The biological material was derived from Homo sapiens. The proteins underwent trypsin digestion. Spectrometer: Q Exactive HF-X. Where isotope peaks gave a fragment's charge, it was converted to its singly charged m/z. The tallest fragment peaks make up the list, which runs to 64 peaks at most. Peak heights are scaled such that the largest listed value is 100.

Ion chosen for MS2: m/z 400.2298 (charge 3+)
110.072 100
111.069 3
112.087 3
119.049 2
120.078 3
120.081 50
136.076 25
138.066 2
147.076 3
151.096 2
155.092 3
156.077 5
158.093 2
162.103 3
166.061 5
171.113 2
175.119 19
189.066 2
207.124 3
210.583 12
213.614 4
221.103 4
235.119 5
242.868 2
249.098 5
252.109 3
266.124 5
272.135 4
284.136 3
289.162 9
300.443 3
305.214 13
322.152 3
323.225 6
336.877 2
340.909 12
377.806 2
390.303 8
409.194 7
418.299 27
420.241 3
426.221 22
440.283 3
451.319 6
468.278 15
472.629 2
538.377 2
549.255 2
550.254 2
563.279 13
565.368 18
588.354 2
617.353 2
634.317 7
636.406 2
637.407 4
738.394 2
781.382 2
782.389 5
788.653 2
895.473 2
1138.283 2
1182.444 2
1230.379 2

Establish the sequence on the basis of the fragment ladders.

A precursor at m/z 400.2298 with charge 3+ means a neutral mass of 1197.668 Da.

y series, read from the C-terminus, starting from water plus a proton (19.018):
y1 175.119: +156.101 = R
y2 289.162: +114.043 = N
y3 426.221: +137.059 = H
y4 563.279: +137.058 = H
y5 634.317: +71.038 = A
y6 781.382: +147.065 = F
Last y -> MH+ (whole peptide): 417.29 = L/I with the terminal +304.21

For the b series, read from the N-terminus and start from a proton (1.007):
b1 418.299: +417.292 = L/I with the terminal +304.21
b2 565.368: +147.069 = F
b3 636.406: +71.038 = A

[TMTpro]-LFAHHNR matches; calculated mass 1197.669 Da. The ladders do not distinguish L from I.

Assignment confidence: almost certain
Annotation:
m/z 110.072: H immonium
m/z 120.081: F immonium
m/z 418.299: b1
m/z 426.221: y3
m/z 175.119: y1
m/z 565.368: b2
m/z 563.279: y4
m/z 305.214: whole tag
m/z 289.162: y2
m/z 390.303: a1
m/z 634.317: y5
m/z 409.194: y3-17
m/z 213.614: y3^2
m/z 272.135: y2-17
m/z 112.087: R-17 immonium
m/z 252.109: internal HN
m/z 781.382: y6
m/z 158.093: y1-17
m/z 636.406: b3